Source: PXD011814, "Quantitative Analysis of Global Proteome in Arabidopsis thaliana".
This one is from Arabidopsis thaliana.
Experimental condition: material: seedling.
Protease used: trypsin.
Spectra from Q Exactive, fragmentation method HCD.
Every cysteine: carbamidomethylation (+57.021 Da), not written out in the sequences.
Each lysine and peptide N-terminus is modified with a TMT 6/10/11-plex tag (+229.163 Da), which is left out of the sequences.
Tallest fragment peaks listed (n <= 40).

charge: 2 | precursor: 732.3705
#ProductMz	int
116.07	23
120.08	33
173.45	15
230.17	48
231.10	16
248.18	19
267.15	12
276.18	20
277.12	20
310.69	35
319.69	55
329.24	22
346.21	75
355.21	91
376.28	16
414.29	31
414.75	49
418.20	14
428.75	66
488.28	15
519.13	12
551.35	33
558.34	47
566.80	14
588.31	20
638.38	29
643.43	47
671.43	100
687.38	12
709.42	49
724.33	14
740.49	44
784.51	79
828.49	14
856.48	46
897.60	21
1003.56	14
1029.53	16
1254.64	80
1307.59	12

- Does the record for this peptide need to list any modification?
  No reportable modification.

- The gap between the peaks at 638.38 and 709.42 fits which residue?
  Spacing 71.04 -> alanine (A), residue mass 71.04.

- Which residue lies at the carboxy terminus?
  P, proline.

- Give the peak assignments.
  116.07,y1
120.08,immonium F
230.17,whole tag
231.10,y2
346.21,b5-H2O++
355.21,b5++
414.29,b2
428.75,b6++
551.35,b3
566.80,b8++
638.38,b4
709.42,b5
828.49,a6
856.48,b6
1003.56,b7

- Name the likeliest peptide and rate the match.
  {"ALHSAFFETDP": 0.99}

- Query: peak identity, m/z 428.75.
  The identity of the m/z 428.75 peak is b6++: the first 6 residues (ALHSAF), charge 2+.

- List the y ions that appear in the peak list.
  y1 and y2.